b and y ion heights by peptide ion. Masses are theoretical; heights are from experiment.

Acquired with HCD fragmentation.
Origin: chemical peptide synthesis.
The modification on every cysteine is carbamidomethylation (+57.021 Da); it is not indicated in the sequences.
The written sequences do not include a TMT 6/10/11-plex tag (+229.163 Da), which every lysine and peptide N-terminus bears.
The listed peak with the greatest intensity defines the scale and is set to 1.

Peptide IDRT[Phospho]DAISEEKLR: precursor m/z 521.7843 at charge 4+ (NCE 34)
[175.119,0.46] = y1
[288.203,0.04] = y2
[307.695,0.17] = b3++
[323.234,0.15] = y3++
[343.254,0.11] = b1
[387.755,0.19] = y4++
[398.202,0.30] = b4++
[455.715,0.56] = b5++
[458.281,0.18] = b2
[491.234,0.10] = b6++
[495.793,0.57] = y6++
[542.952,0.20] = y11+++
[547.776,0.06] = b7++
[552.335,0.48] = y7++
[587.853,1.00] = y8++
[599.645,0.14] = b11+++
[637.339,0.16] = b12+++
[645.367,0.52] = y9++

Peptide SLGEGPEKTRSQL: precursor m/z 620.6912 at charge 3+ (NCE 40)
[132.102,0.10] = y1
[317.202,0.69] = b1
[430.286,0.45] = b2
[481.303,0.28] = y6++
[487.308,0.62] = b3
[594.351,0.17] = y8++
[604.341,0.21] = y5
[616.350,1.00] = b4
[622.862,0.98] = y9++
[628.866,0.64] = b8++
[673.372,0.77] = b5
[679.390,0.33] = b9++
[687.383,0.10] = y10++
[715.894,0.36] = y11++
[772.436,0.24] = y12++
[899.467,0.25] = b7
[1430.780,0.11] = y11

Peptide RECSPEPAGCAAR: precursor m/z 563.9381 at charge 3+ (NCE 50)
[175.119,1.00] = y1
[193.639,0.26] = b1++
[246.156,0.17] = y2
[258.161,0.14] = b2++
[317.193,0.13] = y3
[338.176,0.09] = b3++
[381.692,0.17] = b4++
[386.271,0.14] = b1
[430.218,0.08] = b5++
[477.224,0.07] = y4
[494.740,0.40] = b6++
[515.314,0.24] = b2
[534.245,0.32] = y5
[543.266,0.11] = b7++
[578.785,0.10] = b8++
[605.282,0.46] = y6
[675.345,0.07] = b3
[702.335,0.66] = y7
[831.378,0.07] = y8
[988.472,0.13] = b6

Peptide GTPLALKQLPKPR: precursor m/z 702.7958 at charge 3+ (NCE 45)
[175.119,0.61] = y1
[272.172,0.39] = y2
[287.192,0.67] = b1
[388.239,1.00] = b2
[420.287,0.07] = y5++
[570.381,0.84] = b7++
[598.376,0.58] = b4
[634.411,0.11] = b8++
[669.413,0.51] = b5
[726.482,0.79] = y4
[739.479,0.08] = b10++
[755.006,0.08] = y9++
[782.497,0.24] = b6
[839.566,0.35] = y5
[860.074,0.17] = y11++
[910.598,0.12] = y12++
[966.634,0.09] = b12++
[967.625,0.29] = y6
[1139.755,0.10] = b7
[1324.883,0.16] = y7
[1509.004,0.10] = y9

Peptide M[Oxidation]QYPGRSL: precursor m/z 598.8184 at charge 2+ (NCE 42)
[132.102,0.29] = y1
[219.134,0.54] = y2
[375.235,0.09] = y3
[377.206,0.24] = b1
[432.257,0.12] = y4
[489.755,0.07] = b6++
[505.264,0.41] = b2
[529.309,1.00] = y5
[533.271,0.04] = b7++
[668.328,0.28] = b3
[692.373,0.42] = y6
[820.431,0.58] = y7
[978.503,0.79] = b6